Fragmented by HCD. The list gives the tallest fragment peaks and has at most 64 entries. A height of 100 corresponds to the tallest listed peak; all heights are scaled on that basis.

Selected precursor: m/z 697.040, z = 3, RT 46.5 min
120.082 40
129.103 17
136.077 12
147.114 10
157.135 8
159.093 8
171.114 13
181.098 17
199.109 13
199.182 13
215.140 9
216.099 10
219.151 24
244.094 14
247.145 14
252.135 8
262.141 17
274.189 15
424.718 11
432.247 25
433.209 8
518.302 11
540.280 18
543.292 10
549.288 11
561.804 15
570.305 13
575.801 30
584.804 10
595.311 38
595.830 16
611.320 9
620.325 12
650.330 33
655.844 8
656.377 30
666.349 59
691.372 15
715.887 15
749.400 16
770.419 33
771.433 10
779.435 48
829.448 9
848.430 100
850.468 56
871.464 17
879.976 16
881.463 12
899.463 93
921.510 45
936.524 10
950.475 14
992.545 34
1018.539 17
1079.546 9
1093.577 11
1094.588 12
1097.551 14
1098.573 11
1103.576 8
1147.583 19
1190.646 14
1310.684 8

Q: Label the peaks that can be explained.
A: 129.103 (y1-H2O), 136.077 (immonium Y), 147.114 (y1), 171.114 (internal GL), 181.098 (internal PT-H2O), 199.109 (internal PT), 216.099 (internal NE-CO), 244.094 (internal NE), 262.141 (y2), 432.247 (y4), 540.280 (b9-H2O++), 549.288 (b9++), 575.801 (b10-H2O++), 584.804 (b10++), 595.311 (y5), 595.830 (y12++), 611.320 (b11-H2O++), 620.325 (b11++), 655.844 (b12++), 666.349 (y6), 691.372 (precursor-NH3+++), 770.419 (b6), 779.435 (y7), 829.448 (b15++), 850.468 (y8), 881.463 (b7-H2O), 899.463 (b7), 921.510 (y9), 992.545 (y10), 1079.546 (b9-H2O), 1093.577 (y11), 1094.588 (y11 M+1), 1190.646 (y12), 1310.684 (b12)

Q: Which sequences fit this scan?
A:
- (carb)-VMRIINEPTAAAIAYGLDK [99%]

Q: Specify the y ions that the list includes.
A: y1, y2, y4, y5, y6, y7, y8, y9, y10, y11 and y12.

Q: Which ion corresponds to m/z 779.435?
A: Peak m/z 779.435 -> y7: the last 7 residues (IAYGLDK), charge 1+.

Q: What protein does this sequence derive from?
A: Endoplasmic reticulum chaperone BiP (HSPA5, P11021), residues 195 to 213.

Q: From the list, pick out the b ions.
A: b6, b7, b9, b10, b11, b12 and b15.